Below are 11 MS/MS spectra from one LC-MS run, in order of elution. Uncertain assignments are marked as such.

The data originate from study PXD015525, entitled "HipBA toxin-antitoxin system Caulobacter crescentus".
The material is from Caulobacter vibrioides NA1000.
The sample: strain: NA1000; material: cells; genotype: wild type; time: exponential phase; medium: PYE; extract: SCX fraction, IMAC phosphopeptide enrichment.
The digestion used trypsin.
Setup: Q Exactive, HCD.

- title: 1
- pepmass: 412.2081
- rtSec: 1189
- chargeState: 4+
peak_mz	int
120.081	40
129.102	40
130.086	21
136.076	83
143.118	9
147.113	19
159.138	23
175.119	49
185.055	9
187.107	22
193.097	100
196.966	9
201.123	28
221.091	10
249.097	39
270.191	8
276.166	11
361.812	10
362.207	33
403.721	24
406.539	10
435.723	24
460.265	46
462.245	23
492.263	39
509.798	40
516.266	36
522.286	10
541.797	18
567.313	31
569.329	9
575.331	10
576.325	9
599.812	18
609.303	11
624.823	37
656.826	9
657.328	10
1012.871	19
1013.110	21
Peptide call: GYIDDVIM[+15.9949]PHGTRR
Reliability: 0.99
Elemental formula: C70H112N22O22S; Calculated monoisotopic mass: 1644.8042 Da
Matched peaks: 136.076 immonium Y, 175.119 y1, 193.097 a2, 221.091 b2, 362.207 y6(2+), 403.721 y7-CH4SO(2+), 435.723 y7(2+), 460.265 y8-CH4SO(2+), 492.263 y8(2+), 509.798 y9-CH4SO(2+), 541.797 y9(2+), 624.823 y11-CH4SO(2+), 656.826 y11(2+), 657.328 y11(2+)+i

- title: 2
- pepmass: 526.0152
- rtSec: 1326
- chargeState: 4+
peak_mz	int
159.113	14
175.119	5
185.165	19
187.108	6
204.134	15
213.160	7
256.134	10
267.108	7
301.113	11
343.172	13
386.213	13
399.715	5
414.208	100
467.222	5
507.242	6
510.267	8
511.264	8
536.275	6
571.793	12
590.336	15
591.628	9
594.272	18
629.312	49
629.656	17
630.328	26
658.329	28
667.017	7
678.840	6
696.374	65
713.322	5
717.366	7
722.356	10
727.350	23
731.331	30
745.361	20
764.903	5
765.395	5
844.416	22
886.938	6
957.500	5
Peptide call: RGEAPFSVDANLLHSSSEGK
Reliability: 0.99
Elemental formula: C89H141N27O32; Calculated monoisotopic mass: 2100.0236 Da
Matched peaks: 187.108 y2-NH3, 204.134 y2, 256.134 b5(2+), 301.113 internal-DAN, 343.172 b3, 386.213 a4, 414.208 b4, 507.242 y5, 511.264 b5, 536.275 y10(2+), 571.793 y11(2+), 594.272 y6, 629.312 b12(2+), 658.329 b6, 678.840 y13(2+), 713.322 y7-H2O, 717.366 a7, 722.356 y14(2+), 727.350 b7-H2O, 731.331 y7, 745.361 b7, 957.500 y9

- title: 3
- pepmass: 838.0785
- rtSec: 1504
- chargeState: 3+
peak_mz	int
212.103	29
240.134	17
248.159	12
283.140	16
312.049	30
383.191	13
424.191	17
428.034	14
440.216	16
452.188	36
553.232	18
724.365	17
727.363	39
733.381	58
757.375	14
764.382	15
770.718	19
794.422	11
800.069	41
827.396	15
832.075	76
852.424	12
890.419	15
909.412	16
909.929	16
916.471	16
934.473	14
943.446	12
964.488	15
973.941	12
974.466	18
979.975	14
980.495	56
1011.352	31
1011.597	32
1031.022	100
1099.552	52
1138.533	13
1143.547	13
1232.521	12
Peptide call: DAQHTQEVMEALRESGYPPRVV
Reliability: 0.60
Other contenders: other (0.40)
Matched peaks: 424.191 a4, 452.188 b4, 553.232 b5, 832.075 prec-H2O(3+), 909.412 b8, 916.471 y16(2+), 980.495 y17(2+), 1031.022 y18(2+), 1099.552 y19(2+)

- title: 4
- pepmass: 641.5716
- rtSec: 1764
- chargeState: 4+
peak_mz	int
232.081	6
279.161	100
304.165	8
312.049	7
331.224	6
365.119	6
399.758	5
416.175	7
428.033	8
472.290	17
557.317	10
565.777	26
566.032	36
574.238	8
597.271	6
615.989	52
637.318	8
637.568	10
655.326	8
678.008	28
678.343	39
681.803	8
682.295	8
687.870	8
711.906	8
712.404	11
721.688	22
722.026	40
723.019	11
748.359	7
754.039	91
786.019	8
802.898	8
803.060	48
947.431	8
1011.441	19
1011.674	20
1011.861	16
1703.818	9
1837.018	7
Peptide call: GVFPMADAREDESLFLIDPERR
Reliability: 0.90
Elemental formula: C112H175N31O36S; Calculated monoisotopic mass: 2562.2537 Da
Matched peaks: 279.161 y4(2+), 304.165 b3, 331.224 y2, 557.317 y4, 565.777 y19(4+), 566.032 y19(4+)+i, 615.989 y15(3+), 637.318 prec-NH3(4+), 637.568 prec-NH3(4+)+i, 678.008 y17(3+), 678.343 y17(3+)+i, 687.870 y11(2+), 721.688 y18(3+), 722.026 y18(3+)+i, 754.039 y19(3+), 803.060 y20(3+)

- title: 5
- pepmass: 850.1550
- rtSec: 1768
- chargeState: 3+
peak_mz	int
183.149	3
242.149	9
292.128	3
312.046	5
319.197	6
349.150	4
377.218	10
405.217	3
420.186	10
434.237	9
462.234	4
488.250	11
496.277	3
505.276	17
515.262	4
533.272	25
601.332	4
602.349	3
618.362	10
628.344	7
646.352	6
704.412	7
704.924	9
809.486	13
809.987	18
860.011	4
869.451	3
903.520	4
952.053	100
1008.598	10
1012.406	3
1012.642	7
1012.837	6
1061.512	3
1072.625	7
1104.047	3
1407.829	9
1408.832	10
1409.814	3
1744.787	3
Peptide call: IAGYGALPSTPLPEVPRAVGGILTAK
Reliability: 0.90
Elemental formula: C117H194N30O33; Calculated monoisotopic mass: 2547.4425 Da
Matched peaks: 242.149 b3, 292.128 internal-AGY, 319.197 y3, 349.150 internal-AGYG, 377.218 a4, 405.217 b4, 434.237 a5, 462.234 b5, 496.277 internal-PSTPL, 505.276 a6, 515.262 b6-H2O, 533.272 b6, 618.362 a7, 628.344 b7-H2O, 646.352 b7, 704.412 y14(2+), 809.486 y16(2+), 809.987 y16(2+)+i, 860.011 y17(2+), 903.520 y18(2+), 952.053 y19(2+), 1008.598 y20(2+), 1072.625 y22(2+), 1407.829 y14, 1408.832 y14+i

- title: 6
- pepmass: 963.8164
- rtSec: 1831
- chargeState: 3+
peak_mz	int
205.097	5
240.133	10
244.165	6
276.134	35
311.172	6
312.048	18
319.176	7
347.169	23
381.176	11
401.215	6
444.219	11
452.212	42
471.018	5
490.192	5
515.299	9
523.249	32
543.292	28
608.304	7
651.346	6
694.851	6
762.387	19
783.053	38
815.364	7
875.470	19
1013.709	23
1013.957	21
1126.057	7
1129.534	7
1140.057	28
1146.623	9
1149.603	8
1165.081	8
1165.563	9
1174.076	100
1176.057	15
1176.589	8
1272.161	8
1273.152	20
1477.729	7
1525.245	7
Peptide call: FGAAPVPPAIGGDSMGGNFSAIIAQEMKR
Reliability: 0.90
Elemental formula: C127H201N35O38S2; Calculated monoisotopic mass: 2888.4313 Da
Matched peaks: 205.097 b2, 240.133 internal-AAP, 276.134 b3, 319.176 a4, 347.169 b4, 444.219 b5, 515.299 a6, 543.292 b6, 762.387 y6, 875.470 y7, 1146.623 y10, 1165.081 y23-H2O(2+), 1165.563 y23-NH3(2+), 1174.076 y23(2+), 1272.161 y25(2+)

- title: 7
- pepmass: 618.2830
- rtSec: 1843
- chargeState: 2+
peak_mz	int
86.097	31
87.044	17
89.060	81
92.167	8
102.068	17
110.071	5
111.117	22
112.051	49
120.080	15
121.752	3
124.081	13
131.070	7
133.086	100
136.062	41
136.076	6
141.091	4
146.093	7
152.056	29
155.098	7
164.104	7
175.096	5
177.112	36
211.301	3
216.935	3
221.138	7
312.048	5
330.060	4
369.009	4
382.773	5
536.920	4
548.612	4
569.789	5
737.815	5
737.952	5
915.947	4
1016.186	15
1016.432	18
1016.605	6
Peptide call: not identified

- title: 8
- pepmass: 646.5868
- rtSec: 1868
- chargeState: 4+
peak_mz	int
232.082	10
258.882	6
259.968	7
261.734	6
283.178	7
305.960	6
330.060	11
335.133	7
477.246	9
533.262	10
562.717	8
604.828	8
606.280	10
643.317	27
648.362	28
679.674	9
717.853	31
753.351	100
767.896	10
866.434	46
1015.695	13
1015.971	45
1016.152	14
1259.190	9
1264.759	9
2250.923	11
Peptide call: LAPGSLLLLHGMADDNVIFENSTR
Reliability: 0.60
Other contenders: other (0.40)
Matched peaks: 477.246 y4, 606.280 y5, 753.351 y6, 866.434 y7

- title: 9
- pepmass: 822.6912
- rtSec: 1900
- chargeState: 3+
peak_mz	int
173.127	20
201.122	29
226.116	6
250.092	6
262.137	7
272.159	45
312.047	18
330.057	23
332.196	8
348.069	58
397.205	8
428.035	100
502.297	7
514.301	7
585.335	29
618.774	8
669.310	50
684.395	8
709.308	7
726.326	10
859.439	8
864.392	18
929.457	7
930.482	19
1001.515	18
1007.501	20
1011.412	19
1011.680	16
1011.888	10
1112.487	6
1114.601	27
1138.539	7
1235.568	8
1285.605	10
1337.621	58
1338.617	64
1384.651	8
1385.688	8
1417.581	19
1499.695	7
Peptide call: unidentified

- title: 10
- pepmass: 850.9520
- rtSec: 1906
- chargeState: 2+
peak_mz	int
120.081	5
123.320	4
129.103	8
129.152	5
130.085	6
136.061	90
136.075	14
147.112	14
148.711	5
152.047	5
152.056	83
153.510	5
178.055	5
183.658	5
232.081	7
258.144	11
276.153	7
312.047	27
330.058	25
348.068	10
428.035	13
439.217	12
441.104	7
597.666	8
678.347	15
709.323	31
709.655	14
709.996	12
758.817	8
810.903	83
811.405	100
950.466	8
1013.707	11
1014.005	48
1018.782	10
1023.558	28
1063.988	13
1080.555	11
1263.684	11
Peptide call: unassigned

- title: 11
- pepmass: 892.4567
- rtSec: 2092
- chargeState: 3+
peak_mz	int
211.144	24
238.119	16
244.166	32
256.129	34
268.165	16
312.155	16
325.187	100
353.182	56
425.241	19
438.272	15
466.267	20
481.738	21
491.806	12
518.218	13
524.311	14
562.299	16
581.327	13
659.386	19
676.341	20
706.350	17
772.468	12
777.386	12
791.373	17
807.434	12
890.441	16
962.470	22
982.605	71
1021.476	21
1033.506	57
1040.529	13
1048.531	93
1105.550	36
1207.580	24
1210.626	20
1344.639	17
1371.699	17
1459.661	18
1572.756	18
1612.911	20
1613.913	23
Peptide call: not identified